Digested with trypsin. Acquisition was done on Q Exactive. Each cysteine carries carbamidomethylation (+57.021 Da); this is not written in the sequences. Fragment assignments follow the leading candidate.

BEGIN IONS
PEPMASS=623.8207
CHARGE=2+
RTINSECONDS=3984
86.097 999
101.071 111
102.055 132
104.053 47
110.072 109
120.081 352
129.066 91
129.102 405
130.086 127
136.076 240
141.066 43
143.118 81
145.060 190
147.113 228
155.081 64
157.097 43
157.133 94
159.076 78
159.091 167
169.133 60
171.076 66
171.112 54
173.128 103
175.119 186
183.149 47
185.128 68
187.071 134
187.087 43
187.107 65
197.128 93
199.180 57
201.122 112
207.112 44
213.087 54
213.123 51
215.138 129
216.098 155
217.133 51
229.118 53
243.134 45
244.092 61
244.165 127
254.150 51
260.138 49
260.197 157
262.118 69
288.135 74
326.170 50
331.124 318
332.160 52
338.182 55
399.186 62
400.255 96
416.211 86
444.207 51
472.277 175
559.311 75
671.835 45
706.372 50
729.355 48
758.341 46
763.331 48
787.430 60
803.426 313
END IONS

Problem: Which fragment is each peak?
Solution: [(147.113, "y1 +K"), (260.197, "y2 +L"), (472.277, "y4 +PD"), (559.311, "y5 +S"), (706.372, "y6 +F"), (803.426, "y7 +P"), (145.060, "b2 +SG"), (216.098, "b3 +A"), (331.124, "b4 +D"), (444.207, "b5 +L"), (129.102, "y1-18"), (130.086, "y1-17"), (416.211, "a5"), (101.071, "int(GA-28)"), (129.066, "int(GA)"), (159.076, "int(AD-28)"), (187.071, "int(AD)"), (201.122, "int(DL-28)"), (213.087, "int(PD)"), (229.118, "int(DL)"), (244.092, "int(GAD)"), (326.170, "int(DLP)"), (332.160, "int(PFS)"), (86.097, "immonium L/I"), (120.081, "immonium F")]

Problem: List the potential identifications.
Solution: SGADLPFSPDLK 0.99

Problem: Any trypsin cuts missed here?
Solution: No site was missed.

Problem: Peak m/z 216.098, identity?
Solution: What appears at m/z 216.098 is b3, namely the first 3 residues (SGA), charge 1+.

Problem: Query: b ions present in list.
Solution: b2, b3, b4 and b5.